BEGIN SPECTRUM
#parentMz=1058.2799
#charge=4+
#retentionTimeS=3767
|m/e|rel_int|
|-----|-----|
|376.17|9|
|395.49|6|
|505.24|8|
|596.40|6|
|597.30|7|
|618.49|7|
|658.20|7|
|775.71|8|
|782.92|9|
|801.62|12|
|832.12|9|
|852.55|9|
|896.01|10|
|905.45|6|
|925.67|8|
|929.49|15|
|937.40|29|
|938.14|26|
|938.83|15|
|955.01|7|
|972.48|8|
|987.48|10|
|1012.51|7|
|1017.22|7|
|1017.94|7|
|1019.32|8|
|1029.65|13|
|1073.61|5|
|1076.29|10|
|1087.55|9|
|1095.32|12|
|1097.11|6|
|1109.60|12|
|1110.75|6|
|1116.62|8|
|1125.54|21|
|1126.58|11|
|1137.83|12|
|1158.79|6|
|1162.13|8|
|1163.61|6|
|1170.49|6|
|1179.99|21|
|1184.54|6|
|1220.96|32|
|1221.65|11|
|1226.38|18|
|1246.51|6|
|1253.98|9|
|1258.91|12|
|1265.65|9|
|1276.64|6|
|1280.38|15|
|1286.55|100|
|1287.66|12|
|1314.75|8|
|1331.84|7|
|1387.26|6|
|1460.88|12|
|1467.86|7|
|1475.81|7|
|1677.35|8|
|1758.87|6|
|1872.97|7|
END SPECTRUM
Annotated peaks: y_5 = 505.24 | y_6 = 618.49 | y_9 = 929.49 | y_11 = 1125.54 | y_14 = 1460.88 | y_16^2 = 832.12 | y_18 = 1872.97 | y_22^2 = 1137.83 | y_24^2 = 1246.51 | b_3 = 376.17 | b_9 = 972.48 | y_17-NH3 = 1758.87 | y_25-H2O^2 = 1286.55 | b_22-H2O^2 = 1170.49 | y_11 isotope = 1126.58
Best candidate: C[+57.0215]SQPVSILSPNSLKEVDTSSEVPITTM[+15.9949]TSPVSSHITATGR
Match confidence: fairly high, 90%
PTMs: carbamidomethylation on C1 and oxidation on M27 | Elemental formula: C177H297N49O66S2 | Precursor mass error: +1.7 ppm | Share of listed intensity explained: 32% | Bond coverage: 11 of 39 | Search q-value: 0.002 | Precursor neutral mass: 4229.090 Da

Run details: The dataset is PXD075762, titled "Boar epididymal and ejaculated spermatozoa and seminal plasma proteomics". This one is from Sus scrofa domesticus. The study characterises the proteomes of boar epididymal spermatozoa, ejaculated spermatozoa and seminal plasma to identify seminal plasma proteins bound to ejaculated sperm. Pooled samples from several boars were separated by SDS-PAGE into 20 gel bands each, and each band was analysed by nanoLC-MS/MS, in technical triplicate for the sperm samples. Conditions of this sample: strain: Pietrain; material: epididymal spermatozoa; health: mature fertile; fraction: gel band 14; extract: SDS extraction, SDS-PAGE in-gel tryptic digest. Digest: trypsin. Run on LTQ Orbitrap Velos, fragmented with CID. The fragment scans are low resolution (about ±0.5 m/z).